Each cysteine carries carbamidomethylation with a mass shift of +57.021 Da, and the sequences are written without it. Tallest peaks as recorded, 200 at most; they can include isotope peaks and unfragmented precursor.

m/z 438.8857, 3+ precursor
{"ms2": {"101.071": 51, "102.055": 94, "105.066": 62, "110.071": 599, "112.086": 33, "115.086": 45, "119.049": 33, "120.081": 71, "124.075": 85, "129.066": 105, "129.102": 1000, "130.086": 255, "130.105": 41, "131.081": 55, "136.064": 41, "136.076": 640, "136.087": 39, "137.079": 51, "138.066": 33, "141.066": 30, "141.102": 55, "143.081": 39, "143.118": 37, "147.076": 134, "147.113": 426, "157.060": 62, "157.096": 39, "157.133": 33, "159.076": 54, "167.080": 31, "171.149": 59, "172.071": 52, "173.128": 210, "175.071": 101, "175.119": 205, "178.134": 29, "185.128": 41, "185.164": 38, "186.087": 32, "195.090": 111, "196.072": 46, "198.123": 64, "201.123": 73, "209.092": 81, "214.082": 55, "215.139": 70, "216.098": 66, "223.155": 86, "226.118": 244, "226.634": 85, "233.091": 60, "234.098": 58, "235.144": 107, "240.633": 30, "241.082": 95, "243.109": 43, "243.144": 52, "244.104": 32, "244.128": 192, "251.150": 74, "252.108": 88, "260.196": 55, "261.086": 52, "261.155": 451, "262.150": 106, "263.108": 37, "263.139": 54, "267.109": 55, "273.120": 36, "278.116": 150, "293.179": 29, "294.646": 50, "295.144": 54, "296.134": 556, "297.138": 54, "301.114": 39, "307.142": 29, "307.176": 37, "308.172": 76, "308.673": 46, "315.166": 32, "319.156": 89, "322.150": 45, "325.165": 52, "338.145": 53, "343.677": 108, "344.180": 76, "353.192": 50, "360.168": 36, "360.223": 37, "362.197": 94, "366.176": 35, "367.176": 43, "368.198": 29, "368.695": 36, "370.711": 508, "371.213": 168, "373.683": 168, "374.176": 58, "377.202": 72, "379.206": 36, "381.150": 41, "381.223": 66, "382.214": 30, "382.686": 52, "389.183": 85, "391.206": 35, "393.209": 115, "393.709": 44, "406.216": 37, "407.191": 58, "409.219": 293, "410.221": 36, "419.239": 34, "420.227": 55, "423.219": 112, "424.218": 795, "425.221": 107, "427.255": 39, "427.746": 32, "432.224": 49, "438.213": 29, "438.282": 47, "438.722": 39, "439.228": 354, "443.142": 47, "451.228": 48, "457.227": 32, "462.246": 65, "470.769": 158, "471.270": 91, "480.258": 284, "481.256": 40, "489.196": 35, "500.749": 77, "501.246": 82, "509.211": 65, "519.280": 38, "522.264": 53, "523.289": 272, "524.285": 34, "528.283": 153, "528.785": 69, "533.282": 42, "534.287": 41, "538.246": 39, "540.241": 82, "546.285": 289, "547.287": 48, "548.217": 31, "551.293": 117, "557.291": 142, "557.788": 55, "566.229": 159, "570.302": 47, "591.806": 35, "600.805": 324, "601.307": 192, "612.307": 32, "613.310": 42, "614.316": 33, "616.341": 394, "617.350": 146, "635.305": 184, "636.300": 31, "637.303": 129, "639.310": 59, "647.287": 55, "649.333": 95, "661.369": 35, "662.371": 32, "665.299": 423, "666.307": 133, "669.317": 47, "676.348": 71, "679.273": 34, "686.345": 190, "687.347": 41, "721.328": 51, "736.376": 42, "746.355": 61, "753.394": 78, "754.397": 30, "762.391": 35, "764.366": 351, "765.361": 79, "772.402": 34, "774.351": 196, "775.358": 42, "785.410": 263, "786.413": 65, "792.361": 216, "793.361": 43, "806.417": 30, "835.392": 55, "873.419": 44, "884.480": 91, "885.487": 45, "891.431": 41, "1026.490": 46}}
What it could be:
1. TGHIAADGS[Dehydrated]VYNK 55%
2. TGHIAAD[Dehydrated]GSVYNK 30%
Positional isomers that this scan does not fully resolve.
Neutral mass: 1313.635 Da
Fragment matches, assuming the first: 110.071 imm H, 115.086 internal-AA-28, 129.102 y1-18, 130.086 y1-17, 130.105 y1-18 iso1, 131.081 y2(2+), 136.076 imm Y, 137.079 imm Y iso1, 141.066 b2-18, 143.081 internal-AA, 147.113 y1, 157.133 internal-IA-28, 159.076 b2, 185.128 internal-IA, 223.155 internal-HI-28, 226.118 internal-GS[Dehydrated]V, 235.144 internal-VY-28, 240.633 b5(2+), 243.144 y2-18, 244.128 y2-17, 251.150 internal-HI, 261.155 y2, 262.150 y4(2+), 263.139 internal-VY, 296.134 b3, 297.138 b3 iso1, 308.172 internal-GHI, 325.165 y6(2+), 373.683 y7-18(2+), 379.206 internal-GHIA, 381.223 a4, 382.686 y7(2+), 389.183 internal-GS[Dehydrated]VY, 391.206 b4-18, 407.191 y3-17, 409.219 b4, 410.221 b4 iso1, 424.218 y3, 425.221 y3 iso1, 462.246 b5-18, 480.258 b5, 523.289 y4, 533.282 b6-18, 551.293 b6, 649.333 y6, 746.355 y7-18, 764.366 y7, 774.351 b9-18, 775.358 b9-18 iso1, 792.361 b9, 793.361 b9 iso1, 835.392 y8, 873.419 b10-18, 891.431 b10

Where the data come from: Proteins were subjected to digestion with trypsin. Acquired with HCD fragmentation.